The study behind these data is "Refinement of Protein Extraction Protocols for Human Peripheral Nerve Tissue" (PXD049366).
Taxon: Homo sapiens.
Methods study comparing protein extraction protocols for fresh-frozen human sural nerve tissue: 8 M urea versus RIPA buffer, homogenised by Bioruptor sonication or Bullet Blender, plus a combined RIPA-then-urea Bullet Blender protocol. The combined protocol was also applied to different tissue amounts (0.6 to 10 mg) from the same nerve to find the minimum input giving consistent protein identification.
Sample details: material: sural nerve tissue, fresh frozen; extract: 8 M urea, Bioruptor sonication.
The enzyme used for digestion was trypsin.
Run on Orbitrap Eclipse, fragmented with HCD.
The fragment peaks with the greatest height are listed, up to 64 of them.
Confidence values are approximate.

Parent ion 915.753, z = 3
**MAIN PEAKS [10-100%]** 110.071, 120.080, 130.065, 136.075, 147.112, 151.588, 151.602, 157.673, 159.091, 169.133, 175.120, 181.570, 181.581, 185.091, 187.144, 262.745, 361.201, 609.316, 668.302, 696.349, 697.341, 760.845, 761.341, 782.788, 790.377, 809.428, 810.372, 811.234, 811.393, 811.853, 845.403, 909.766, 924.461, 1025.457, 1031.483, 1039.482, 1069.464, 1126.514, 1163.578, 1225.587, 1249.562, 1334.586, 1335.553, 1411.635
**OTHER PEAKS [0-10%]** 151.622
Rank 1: VTLHC[Carbamidomethyl]SFWSSEWVSDDISFTWR
Confidence: confident, 99%
Molecular formula: C126H173N31O37S
Calculated monoisotopic mass: 2744.2329 Da
Share of listed intensity explained: 55%
Bonds covered: 12 of 21
Source protein: Myelin protein P0 (MPZ, P25189)
Organism: Homo sapiens
Assigned peaks: 159.091 W immonium | 1126.514 y9+ | 810.372 b13++ | 1225.587 y10+ | 696.349 y5+ | 120.080 F immonium | 175.120 y1+ | 1025.457 b17++ | 1334.586 b11+ | 1039.482 y8+ | 697.341 y11-H2O++ | 924.461 y7+ | 761.341 b12++ M+1 | 1031.483 b8+ | 760.845 b12++ | 361.201 y2+ | 110.071 H immonium | 609.316 y4+ | 809.428 y6+ | 845.403 b7+